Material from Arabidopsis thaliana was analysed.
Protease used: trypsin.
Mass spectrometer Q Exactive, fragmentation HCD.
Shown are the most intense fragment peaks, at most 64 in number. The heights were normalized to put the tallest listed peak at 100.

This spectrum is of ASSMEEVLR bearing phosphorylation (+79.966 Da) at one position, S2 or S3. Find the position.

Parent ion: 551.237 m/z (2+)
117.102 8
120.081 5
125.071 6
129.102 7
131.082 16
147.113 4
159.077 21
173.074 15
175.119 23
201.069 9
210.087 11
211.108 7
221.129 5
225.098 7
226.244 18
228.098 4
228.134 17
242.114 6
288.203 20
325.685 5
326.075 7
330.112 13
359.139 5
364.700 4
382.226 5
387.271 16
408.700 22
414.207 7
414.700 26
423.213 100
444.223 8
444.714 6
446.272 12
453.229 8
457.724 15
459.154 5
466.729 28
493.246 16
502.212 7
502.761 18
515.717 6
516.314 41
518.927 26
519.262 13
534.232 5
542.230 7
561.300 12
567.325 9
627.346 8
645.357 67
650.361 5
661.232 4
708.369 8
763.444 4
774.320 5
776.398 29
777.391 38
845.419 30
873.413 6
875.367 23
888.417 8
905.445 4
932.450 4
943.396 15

With the modification at S3, the peptide reads ASS[+79.9663]MEEVLR. With the modification on S3 there is a fit to b(2) at 159.077 and y(7) at 943.396; with it on S2 there is not.

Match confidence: 0.99
Fragment matches:
175.119 y(1) +R
288.203 y(2) +L
387.271 y(3) +V
516.314 y(4) +E
645.357 y(5) +E
776.398 y(6) +M
943.396 y(7) +S[+79.9663]
515.717 y(8)++ +S
159.077 b(2) +AS
326.075 b(3) +S[+79.9663]
627.346 y(5)-H2O
845.419 y(7)-H3PO4
423.213 y(7)-H3PO4++
932.450 y(8)-H3PO4
466.729 y(8)-H3PO4++
228.098 b(3)-H3PO4
359.139 b(4)-H3PO4
131.082 a(2)
542.230 precursor-H2O++